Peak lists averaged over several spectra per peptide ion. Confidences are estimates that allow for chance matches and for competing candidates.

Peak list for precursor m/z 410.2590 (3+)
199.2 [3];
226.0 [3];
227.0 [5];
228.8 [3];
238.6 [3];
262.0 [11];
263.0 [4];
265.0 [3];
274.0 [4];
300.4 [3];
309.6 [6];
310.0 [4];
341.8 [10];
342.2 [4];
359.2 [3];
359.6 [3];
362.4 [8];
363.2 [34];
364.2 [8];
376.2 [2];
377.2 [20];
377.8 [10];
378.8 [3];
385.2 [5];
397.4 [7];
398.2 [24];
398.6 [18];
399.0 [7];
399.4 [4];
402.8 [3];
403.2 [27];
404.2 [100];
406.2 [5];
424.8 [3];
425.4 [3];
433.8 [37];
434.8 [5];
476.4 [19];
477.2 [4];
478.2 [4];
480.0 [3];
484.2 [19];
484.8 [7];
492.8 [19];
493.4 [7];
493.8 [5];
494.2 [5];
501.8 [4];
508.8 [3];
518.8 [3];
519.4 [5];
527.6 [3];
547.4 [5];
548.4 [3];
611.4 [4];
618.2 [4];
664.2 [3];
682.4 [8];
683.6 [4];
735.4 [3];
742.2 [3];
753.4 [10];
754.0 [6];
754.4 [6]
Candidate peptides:
#1 LLSVVVAALTSR (high)
Calculated monoisotopic mass: 1227.7551 Da; Share of listed intensity explained: 55%; Order not fixed by the main ion series: L1-V6, S11-R12
Identified fragments: 262.0 y2, 341.8 b7++, 363.2 y3, 364.2 y3 isotope, 377.2 b8++, 404.2 precursor-H2O+++, 433.8 b9++, 476.4 y4, 477.2 y4 isotope, 484.2 b10++ or a5, 492.8 y10-H2O++, 547.4 y5, 611.4 b6, 618.2 y6, 682.4 b7, 683.6 b7 isotope, 753.4 b8

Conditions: The sample was taken from Danio rerio. The fragmentation method was CID. Fragment masses are of low resolution, good to about 0.5 m/z.